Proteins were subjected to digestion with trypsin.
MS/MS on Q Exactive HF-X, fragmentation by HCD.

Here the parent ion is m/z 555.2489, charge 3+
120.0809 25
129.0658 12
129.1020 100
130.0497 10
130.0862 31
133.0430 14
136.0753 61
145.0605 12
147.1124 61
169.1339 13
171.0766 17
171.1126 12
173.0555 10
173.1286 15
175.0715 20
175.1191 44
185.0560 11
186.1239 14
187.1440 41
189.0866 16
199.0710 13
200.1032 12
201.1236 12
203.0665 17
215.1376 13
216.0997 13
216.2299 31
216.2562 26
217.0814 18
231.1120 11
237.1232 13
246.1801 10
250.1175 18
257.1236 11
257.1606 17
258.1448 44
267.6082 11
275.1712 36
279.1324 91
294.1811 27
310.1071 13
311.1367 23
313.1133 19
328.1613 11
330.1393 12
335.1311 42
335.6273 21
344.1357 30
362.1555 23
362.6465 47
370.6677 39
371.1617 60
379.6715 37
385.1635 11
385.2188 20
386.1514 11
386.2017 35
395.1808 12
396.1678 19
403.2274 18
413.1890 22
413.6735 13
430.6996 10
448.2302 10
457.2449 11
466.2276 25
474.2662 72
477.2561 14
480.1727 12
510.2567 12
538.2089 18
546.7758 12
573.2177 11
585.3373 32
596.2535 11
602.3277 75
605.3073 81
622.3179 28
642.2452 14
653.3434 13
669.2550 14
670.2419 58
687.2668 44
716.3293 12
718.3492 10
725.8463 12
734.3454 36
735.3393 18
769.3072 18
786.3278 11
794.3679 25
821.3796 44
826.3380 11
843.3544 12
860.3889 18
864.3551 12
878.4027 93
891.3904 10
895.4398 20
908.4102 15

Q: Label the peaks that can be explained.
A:
| m/z | ion |
|---|---|
| 120.0809 | imm F |
| 129.1020 | y1-H2O |
| 130.0862 | y1-NH3 |
| 133.0430 | imm C(cam) |
| 147.1124 | y1 |
| 257.1606 | y2-H2O |
| 258.1448 | y2-NH3 |
| 275.1712 | y2 |
| 328.1613 | int. AQQ |
| 335.1311 | b5-H2O^2 |
| 335.6273 | b5-NH3^2 |
| 344.1357 | b5^2 |
| 385.1635 | b6-NH3^2 |
| 385.2188 | y3-H2O |
| 386.2017 | y3-NH3 |
| 395.1808 | b3-H2O |
| 396.1678 | b3-NH3 |
| 403.2274 | y3 |
| 413.1890 | b3 |
| 413.6735 | b7-NH3^2 |
| 430.6996 | y8-H2O^2 |
| 457.2449 | y4-NH3 |
| 474.2662 | y4 |
| 573.2177 | b4 |
| 605.3073 | y5 |
| 669.2550 | b5-H2O |
| 670.2419 | b5-NH3 |
| 687.2668 | b5 |
| 716.3293 | y6-H2O |
| 734.3454 | y6 |
| 769.3072 | b6-NH3 |
| 786.3278 | b6 |
| 821.3796 | y7 |
| 826.3380 | b7-NH3 |
| 843.3544 | b7 |
| 860.3889 | y8-H2O |
| 878.4027 | y8 |

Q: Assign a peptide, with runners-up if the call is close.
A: QFHC[Carbamidomethyl]NVGSEMAQQK, 0.99

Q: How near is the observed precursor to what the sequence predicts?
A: Error +0.4 ppm vs. calculated m/z 555.2487.